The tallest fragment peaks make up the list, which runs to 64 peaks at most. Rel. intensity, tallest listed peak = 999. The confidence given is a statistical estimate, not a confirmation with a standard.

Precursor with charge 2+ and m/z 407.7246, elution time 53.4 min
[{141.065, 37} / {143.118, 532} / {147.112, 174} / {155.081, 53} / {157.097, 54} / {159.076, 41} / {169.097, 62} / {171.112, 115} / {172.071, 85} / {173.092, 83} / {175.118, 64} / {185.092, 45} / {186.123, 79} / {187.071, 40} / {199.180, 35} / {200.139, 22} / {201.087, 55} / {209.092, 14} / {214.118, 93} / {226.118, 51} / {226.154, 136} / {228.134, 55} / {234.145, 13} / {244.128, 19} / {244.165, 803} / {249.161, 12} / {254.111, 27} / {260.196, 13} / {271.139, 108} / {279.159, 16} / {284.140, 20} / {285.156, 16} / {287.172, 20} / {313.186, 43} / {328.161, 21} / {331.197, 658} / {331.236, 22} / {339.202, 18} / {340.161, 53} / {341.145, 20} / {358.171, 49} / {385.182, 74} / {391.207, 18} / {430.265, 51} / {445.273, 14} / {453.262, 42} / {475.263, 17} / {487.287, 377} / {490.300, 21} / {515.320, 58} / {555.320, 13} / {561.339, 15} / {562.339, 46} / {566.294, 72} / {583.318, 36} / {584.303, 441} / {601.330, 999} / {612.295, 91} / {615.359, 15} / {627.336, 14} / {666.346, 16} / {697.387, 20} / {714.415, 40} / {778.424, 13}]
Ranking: {"NVNGSPVK": 0.75, "NVNGSVPK": 0.10}
The order of two neighbouring residues is in doubt.
Measured neutral mass: 813.435 Da
Ion assignments, taking the likeliest candidate: 601.330: y6+ | 584.303: y6-NH3+ | 487.287: y5+ | 147.112: y1+ | 271.139: internal-VNG | 214.118: b2+ | 186.123: a2+ | 385.182: b4+ | 430.265: y4+ | 358.171: internal-VNGS | 583.318: y6-H2O+ | 328.161: b3+

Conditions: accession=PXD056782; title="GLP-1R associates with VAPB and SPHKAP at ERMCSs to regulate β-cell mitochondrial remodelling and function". This one is from Rattus norvegicus. Recorded for this sample: material: beta cell line (insulinoma cells); extract: anti-FLAG co-immunoprecipitate, on-bead tryptic digest. Protein digestion was performed with trypsin. Instrument: Q Exactive, HCD.